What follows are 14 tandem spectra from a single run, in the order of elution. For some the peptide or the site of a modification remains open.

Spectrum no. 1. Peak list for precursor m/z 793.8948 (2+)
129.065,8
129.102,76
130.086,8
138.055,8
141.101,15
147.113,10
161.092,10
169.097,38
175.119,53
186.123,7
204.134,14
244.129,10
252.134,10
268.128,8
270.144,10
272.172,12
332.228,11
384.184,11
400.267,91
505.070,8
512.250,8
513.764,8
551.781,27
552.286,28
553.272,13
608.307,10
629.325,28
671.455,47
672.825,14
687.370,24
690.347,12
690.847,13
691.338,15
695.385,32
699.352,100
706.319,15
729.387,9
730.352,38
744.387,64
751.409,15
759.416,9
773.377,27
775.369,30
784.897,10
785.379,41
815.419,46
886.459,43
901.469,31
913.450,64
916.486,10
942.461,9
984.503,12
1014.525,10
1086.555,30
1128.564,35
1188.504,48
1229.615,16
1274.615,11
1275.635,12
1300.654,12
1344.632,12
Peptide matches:
1) TSPATNQAAGPEEKGK as its M+1 isotope 99%
Marked peaks:
* 129.102 = y1-H2O
* 130.086 = y1-NH3
* 147.113 = y1
* 161.092 = a2
* 186.123 = y2-H2O
* 204.134 = y2
* 252.134 = int. PAT-H2O
* 268.128 = b3-H2O
* 270.144 = int. PAT
* 332.228 = y3
* 384.184 = int. PATN
* 512.250 = int. PATNQ
* 687.370 = y6
* 690.347 = y14-H2O++
* 690.847 = y14-NH3++
* 699.352 = y14++
* 744.387 = y7
* 815.419 = y8
* 886.459 = y9
* 1014.525 = y10
* 1128.564 = y11
* 1229.615 = y12
* 1300.654 = y13

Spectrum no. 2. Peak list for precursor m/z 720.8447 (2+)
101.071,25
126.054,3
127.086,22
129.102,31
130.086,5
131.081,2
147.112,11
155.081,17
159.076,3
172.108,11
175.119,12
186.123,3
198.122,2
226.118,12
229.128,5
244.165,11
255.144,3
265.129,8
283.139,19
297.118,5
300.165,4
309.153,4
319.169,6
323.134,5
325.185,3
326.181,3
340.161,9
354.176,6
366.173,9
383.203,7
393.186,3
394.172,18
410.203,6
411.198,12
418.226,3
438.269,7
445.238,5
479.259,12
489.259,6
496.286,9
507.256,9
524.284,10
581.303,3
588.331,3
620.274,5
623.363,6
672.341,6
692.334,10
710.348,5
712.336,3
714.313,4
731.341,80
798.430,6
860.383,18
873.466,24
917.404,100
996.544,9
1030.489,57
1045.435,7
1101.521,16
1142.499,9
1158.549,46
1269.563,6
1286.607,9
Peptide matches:
1) GPQGALGEP[Oxidation]GNQGSR 70%
Marked peaks:
* 101.071 = imm. Q
* 127.086 = a2
* 155.081 = b2
* 175.119 = y1
* 198.122 = int. PQ-CO
* 226.118 = int. PQ
* 255.144 = a3
* 265.129 = b3-H2O
* 283.139 = b3
* 319.169 = y3
* 323.134 = b4-NH3
* 340.161 = b4
* 354.176 = int. PQGA
* 366.173 = y7++
* 383.203 = a5
* 393.186 = b5-H2O
* 394.172 = b5-NH3
* 411.198 = b5
* 496.286 = a6
* 507.256 = b6-NH3
* 524.284 = b6
* 581.303 = b7
* 692.334 = y14++
* 710.348 = b8
* 712.336 = p-NH3++
* 714.313 = y7-NH3
* 731.341 = y7
* 860.383 = y8
* 917.404 = y9
* 1030.489 = y10
* 1101.521 = y11
* 1158.549 = y12
* 1286.607 = y13

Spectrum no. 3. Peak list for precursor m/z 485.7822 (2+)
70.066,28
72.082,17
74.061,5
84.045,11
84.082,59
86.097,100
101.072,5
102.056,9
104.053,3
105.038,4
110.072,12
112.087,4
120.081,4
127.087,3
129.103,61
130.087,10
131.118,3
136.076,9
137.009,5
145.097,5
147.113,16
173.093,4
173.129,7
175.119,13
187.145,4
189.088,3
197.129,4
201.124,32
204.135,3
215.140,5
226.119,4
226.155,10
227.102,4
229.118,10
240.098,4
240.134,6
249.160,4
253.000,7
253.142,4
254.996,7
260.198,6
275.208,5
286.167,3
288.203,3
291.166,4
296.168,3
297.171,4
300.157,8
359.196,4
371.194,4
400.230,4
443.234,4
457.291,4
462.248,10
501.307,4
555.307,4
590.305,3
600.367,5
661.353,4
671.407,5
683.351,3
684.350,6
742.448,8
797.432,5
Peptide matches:
1) DLAAIPKDK 40%
Marked peaks:
* 70.066 = imm. P
* 84.082 = imm. K-NH3
* 86.097 = imm. L/I
* 129.103 = y1-H2O
* 130.087 = y1-NH3
* 147.113 = y1
* 201.124 = a2
* 229.118 = b2
* 300.157 = b3
* 371.194 = b4
* 600.367 = y5
* 671.407 = y6
* 742.448 = y7

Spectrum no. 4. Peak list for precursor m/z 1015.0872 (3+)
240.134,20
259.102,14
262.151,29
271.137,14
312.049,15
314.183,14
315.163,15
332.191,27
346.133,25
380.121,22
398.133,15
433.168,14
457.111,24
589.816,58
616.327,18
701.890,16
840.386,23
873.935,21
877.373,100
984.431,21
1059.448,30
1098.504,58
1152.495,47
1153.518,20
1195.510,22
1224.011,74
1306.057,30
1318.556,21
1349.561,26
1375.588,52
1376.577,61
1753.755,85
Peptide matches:
1) SSGNSYGSGGASYNPGSHGGYGGGSGGGSSYQGK as its M+1 isotope 90%
Marked peaks:
* 259.102 = int. SGN
* 314.183 = y3-H2O
* 315.163 = y3-NH3
* 332.191 = y3
* 346.133 = b4
* 433.168 = b5
* 840.386 = y9
* 877.373 = y20++
* 984.431 = y11
* 1059.448 = y23++
* 1195.510 = y27++
* 1224.011 = y28++
* 1318.556 = y15
* 1375.588 = y16
* 1753.755 = y20

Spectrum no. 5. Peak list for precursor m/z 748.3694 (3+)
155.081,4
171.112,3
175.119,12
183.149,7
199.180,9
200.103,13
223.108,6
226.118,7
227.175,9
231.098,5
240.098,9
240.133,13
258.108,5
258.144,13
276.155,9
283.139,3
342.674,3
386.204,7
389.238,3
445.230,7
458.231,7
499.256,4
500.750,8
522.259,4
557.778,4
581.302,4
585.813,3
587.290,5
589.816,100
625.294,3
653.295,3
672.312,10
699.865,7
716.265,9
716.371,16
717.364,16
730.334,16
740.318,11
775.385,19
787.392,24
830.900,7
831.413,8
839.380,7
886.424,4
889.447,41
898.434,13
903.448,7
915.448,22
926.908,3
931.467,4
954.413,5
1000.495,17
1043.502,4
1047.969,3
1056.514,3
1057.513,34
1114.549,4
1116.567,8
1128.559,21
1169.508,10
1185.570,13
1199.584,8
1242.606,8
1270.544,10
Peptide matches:
1) ERESTLAQQAAGPQGEEALEK as its M+1 isotope 99%
Marked peaks:
* 200.103 = int. AAG
* 226.118 = int. AGP
* 258.144 = y2-H2O
* 276.155 = y2
* 283.139 = int. GPQ
* 389.238 = y3
* 458.231 = b8++
* 500.750 = y9++
* 522.259 = b9++
* 557.778 = b10++
* 775.385 = y7
* 787.392 = b7
* 886.424 = y8-NH3
* 898.434 = b8-NH3
* 903.448 = y8
* 915.448 = b8
* 1000.495 = y9
* 1043.502 = b9
* 1057.513 = y10
* 1114.549 = b10
* 1128.559 = y11
* 1185.570 = b11
* 1199.584 = y12
* 1242.606 = b12

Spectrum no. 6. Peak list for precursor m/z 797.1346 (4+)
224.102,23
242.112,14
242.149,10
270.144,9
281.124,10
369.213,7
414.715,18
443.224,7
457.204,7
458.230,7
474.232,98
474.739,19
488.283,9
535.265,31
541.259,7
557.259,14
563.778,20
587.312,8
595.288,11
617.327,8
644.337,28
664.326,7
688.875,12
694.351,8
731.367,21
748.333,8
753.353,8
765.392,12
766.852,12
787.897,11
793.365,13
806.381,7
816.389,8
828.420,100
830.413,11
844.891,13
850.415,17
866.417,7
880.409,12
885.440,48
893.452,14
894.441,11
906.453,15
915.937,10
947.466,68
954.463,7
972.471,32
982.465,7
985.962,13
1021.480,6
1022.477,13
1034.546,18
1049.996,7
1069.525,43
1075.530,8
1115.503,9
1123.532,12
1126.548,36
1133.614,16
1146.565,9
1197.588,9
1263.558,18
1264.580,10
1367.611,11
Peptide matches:
1) GPSGPP[Oxidation]GPDGNKGEP[Oxidation]GVVGAAGTAGPSGPSGLP[Oxidation]GER 35%
Marked peaks:
* 224.102 = b3-H2O
* 242.112 = b3
* 270.144 = int. P[Oxidation]GV
* 281.124 = b4-H2O
* 369.213 = int. P[Oxidation]GVV
* 414.715 = y8++
* 443.224 = y9++
* 457.204 = y4-NH3
* 474.232 = y4
* 535.265 = y11++
* 563.778 = y12++
* 587.312 = y5
* 644.337 = y6
* 731.367 = y7
* 766.852 = b17++
* 816.389 = b18++
* 828.420 = y8
* 844.891 = b19++
* 880.409 = b20++
* 885.440 = y9
* 915.937 = b21++
* 954.463 = y10-H2O
* 972.471 = y10
* 985.962 = b23-H2O++
* 1021.480 = b24-H2O++
* 1049.996 = b25-H2O++
* 1069.525 = y11
* 1126.548 = y12
* 1197.588 = y13
* 1263.558 = b14

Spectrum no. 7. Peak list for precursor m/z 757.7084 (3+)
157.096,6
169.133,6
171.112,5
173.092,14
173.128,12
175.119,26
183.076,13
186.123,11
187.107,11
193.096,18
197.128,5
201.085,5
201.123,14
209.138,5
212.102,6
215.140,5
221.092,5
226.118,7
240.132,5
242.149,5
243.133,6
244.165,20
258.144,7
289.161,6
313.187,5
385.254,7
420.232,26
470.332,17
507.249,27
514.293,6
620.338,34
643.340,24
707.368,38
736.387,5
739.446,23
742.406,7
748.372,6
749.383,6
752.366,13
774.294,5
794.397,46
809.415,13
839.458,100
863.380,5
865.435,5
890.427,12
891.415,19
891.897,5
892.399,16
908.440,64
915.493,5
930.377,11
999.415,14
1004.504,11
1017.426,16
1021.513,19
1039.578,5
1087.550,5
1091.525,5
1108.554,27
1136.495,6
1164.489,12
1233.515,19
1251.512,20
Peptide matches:
1) EAGPSSSDVSGKESIPVEEPLR as its M+1 isotope 90%
Marked peaks:
* 173.092 = a2
* 175.119 = y1
* 183.076 = b2-H2O
* 201.085 = b2
* 226.118 = int. AGP
* 385.254 = y3
* 420.232 = y7++
* 514.293 = y4
* 643.340 = y5
* 742.406 = y6
* 839.458 = y7
* 1039.578 = y9

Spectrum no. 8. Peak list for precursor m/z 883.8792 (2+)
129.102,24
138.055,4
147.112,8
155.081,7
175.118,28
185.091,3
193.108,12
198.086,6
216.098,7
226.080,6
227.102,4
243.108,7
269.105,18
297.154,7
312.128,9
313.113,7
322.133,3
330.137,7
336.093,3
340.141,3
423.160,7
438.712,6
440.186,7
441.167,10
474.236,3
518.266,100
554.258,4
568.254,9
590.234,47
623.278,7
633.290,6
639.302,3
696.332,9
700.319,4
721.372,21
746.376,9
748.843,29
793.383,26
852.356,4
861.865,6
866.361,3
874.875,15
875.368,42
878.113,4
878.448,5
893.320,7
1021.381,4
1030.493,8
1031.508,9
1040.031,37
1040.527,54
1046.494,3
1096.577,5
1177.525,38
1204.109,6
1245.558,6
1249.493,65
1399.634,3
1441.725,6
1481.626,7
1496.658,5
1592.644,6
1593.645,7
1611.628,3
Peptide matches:
1) HMALDMGNEIDTQNR + a sodium ion in place of a proton (+21.982 Da) (site open) 90%
Marked peaks:
* 175.118 = y1
* 243.108 = int. QN
* 269.105 = b2
* 322.133 = b3-H2O
* 340.141 = b3
* 518.266 = y4
* 590.234 = b5
* 633.290 = y5
* 746.376 = y6
* 874.875 = p-H2O++
* 875.368 = p-NH3++
* 1021.381 = b9
* 1046.494 = y9
* 1177.525 = y10
* 1249.493 = b11
* 1481.626 = y13-NH3
* 1592.644 = b14
* 1593.645 = b14 M+1

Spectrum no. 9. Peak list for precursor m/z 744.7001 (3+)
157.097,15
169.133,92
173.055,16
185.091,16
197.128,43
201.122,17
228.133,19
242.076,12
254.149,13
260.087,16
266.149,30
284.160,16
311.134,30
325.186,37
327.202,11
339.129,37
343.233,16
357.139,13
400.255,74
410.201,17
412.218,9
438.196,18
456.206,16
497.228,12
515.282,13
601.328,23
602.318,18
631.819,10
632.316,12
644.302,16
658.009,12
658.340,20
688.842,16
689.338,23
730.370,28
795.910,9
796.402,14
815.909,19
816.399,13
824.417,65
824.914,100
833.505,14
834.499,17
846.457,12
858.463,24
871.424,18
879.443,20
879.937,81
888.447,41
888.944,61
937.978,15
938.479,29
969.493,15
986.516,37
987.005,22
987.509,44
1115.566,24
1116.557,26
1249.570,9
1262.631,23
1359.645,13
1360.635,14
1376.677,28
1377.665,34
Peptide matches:
1) GDSPVQGTINFEQKESNGPVK as its M+1 isotope 75%
2) GDSPVQ[Deamidated]GTINFEQKESNGPVK 10%
Marked peaks (top candidate):
* 157.097 = int. SP-CO
* 169.133 = int. PV-CO
* 173.055 = b2
* 185.091 = int. SP
* 197.128 = int. PV
* 228.133 = int. VQ
* 242.076 = b3-H2O
* 254.149 = int. GPV
* 260.087 = b3
* 266.149 = int. SPV-H2O
* 284.160 = int. SPV
* 325.186 = int. PVQ
* 339.129 = b4-H2O
* 343.233 = y3
* 357.139 = b4
* 400.255 = y4
* 412.218 = int. SPVQ
* 438.196 = b5-H2O
* 456.206 = b5
* 601.328 = y6
* 631.819 = y11++
* 632.316 = y11++ M+1
* 658.009 = y18+++
* 658.340 = y18+++ M+1
* 688.842 = y12++
* 689.338 = y12++ M+1
* 730.370 = y7
* 795.910 = y14++
* 815.909 = y15-NH3++
* 824.417 = y15++
* 824.914 = y15++ M+1
* 858.463 = y8
* 879.443 = y16-H2O++
* 879.937 = y16-NH3++
* 888.447 = y16++
* 888.944 = y16++ M+1
* 937.978 = y17++
* 938.479 = y17++ M+1
* 969.493 = y9-NH3
* 986.516 = y9
* 1115.566 = y10
* 1262.631 = y11
* 1359.645 = y12-NH3
* 1376.677 = y12

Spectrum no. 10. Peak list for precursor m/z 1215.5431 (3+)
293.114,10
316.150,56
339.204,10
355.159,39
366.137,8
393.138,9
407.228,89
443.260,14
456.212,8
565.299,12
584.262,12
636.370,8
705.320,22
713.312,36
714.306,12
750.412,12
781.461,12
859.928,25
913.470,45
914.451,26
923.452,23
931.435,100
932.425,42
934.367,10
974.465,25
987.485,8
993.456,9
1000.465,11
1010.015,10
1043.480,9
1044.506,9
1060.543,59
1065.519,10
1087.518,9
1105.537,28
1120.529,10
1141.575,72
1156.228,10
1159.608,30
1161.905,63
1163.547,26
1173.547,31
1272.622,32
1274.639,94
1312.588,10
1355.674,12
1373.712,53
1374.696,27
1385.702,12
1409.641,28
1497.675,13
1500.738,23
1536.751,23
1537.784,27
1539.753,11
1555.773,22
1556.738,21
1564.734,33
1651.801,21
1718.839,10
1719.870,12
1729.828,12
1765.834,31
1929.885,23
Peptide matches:
1) LNKPSQLKDSEDS[Phospho]LY[Phospho]NDYVDVFYNTKPYK as its M+1 isotope 40%
2) LNKPSQLKDS[Phospho]EDS[Phospho]LYNDYVDVFYNTKPYK as its M+1 isotope 15%
3) LNKPSQLKDSEDS[Phospho]LY[Phospho]N[Deamidated]DYVDVFYNTKPYK 10%
4) LNKPS[Phospho]QLKDS[Phospho]EDSLYNDYVDVFYNTKPYK as its M+1 isotope 10%
Marked peaks (top candidate):
* 339.204 = b3-NH3
* 393.138 = int. NDY
* 407.228 = y3
* 636.370 = y5
* 750.412 = y6
* 781.461 = b7
* 913.470 = y7
* 1060.543 = y8
* 1159.608 = y9
* 1274.639 = y10
* 1355.674 = b12
* 1373.712 = y11
* 1536.751 = y12
* 1537.784 = b14-H3PO4
* 1651.801 = y13
* 1765.834 = y14

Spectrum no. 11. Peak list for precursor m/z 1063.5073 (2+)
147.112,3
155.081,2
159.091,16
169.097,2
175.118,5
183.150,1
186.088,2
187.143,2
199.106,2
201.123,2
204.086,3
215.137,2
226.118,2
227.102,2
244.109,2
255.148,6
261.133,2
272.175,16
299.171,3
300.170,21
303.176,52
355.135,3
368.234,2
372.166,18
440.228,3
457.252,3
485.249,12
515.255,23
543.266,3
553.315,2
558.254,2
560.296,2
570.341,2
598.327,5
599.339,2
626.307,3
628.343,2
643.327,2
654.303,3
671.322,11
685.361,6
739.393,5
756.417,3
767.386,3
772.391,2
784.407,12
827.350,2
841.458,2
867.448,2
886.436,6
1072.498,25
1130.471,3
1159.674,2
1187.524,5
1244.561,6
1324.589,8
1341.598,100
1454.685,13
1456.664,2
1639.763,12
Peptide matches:
1) WLWGQLPGDGENSGLPDQR as its M+1 isotope 99%
Marked peaks:
* 155.081 = int. PG
* 159.091 = imm. W
* 175.118 = y1
* 186.088 = int. GQ
* 244.109 = int. WG
* 272.175 = a2
* 299.171 = int. GQL
* 300.170 = b2
* 303.176 = y2
* 372.166 = int. WGQ
* 485.249 = int. LWGQ
* 515.255 = y4
* 543.266 = b4
* 628.343 = y5
* 654.303 = b5-NH3
* 671.322 = b5
* 685.361 = y6
* 756.417 = a6
* 767.386 = b6-NH3
* 772.391 = y7
* 784.407 = b6
* 886.436 = y8
* 1072.498 = y10
* 1187.524 = y11
* 1341.598 = y13
* 1454.685 = y14
* 1639.763 = y16

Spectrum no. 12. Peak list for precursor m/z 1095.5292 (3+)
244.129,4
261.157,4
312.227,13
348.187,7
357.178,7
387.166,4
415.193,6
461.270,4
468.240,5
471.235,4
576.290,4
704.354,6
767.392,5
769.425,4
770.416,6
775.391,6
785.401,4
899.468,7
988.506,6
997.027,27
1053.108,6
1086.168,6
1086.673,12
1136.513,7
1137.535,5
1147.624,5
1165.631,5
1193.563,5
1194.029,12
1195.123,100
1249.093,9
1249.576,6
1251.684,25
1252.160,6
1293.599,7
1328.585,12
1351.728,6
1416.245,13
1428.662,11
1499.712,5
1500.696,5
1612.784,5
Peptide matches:
1) LVVWEAAQN[Deamidated]GADEGTELASDTHNVAQDLSNK as its M+1 isotope 55%
2) LVVWEAAQNGADEGTELASDTHNVAQDLSNK as its M+2 isotope 35%
Marked peaks (top candidate):
* 244.129 = y2-NH3
* 261.157 = y2
* 312.227 = b3
* 348.187 = y3
* 357.178 = int. QDL
* 387.166 = int. WEA
* 415.193 = int. VWE
* 461.270 = y4
* 576.290 = y5
* 704.354 = y6
* 769.425 = b7
* 775.391 = y7
* 988.506 = y9
* 1136.513 = y22++
* 1194.029 = y23++
* 1428.662 = y13
* 1499.712 = y14
* 1612.784 = y15

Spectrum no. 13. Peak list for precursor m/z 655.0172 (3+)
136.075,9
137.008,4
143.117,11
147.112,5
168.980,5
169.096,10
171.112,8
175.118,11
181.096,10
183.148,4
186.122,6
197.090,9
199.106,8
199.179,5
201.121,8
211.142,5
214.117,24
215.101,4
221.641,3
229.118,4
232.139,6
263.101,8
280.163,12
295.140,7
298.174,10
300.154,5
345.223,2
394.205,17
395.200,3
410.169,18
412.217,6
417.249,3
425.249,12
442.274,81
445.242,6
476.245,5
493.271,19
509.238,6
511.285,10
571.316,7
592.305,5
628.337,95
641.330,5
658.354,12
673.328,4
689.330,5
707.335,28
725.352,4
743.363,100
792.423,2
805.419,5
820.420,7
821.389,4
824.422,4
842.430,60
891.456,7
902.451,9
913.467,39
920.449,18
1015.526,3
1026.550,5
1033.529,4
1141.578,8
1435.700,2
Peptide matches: no peptide assigned

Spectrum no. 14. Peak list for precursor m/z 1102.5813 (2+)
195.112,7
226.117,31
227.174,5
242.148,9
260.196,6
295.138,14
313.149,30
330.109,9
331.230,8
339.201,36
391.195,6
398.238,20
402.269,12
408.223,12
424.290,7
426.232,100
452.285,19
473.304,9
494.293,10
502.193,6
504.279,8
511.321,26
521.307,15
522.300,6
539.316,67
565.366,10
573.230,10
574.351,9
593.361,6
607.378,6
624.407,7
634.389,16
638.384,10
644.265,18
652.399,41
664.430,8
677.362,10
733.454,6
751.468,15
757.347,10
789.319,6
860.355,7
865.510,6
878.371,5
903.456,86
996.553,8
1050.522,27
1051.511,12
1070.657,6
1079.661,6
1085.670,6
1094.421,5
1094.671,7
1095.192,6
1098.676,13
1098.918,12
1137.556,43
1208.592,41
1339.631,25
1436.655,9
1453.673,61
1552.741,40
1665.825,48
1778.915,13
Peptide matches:
1) IKNLIQGEEAY[Phospho]IVGGILHR as its M+1 isotope 35%
Marked peaks:
* 339.201 = b3-NH3
* 452.285 = b4-NH3
* 504.279 = b9-H2O++
* 565.366 = b5-NH3
* 652.399 = y6
* 751.468 = y7
* 1339.631 = b11
* 1665.825 = b15
* 1778.915 = b16

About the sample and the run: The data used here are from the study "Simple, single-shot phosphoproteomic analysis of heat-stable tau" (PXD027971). Species listed for the study: Macaca mulatta and Rattus norvegicus. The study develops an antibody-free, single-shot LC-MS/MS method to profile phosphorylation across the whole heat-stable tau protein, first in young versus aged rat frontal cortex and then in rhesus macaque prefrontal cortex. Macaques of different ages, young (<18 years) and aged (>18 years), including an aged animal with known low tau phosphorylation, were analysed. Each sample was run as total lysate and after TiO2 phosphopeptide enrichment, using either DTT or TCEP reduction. Sample conditions: material: dorsolateral prefrontal cortex; time: 25.3 years of age; age group: aged; extract: heat-stable fraction, total lysate (unenriched). enzyme=trypsin. The data come from Q Exactive.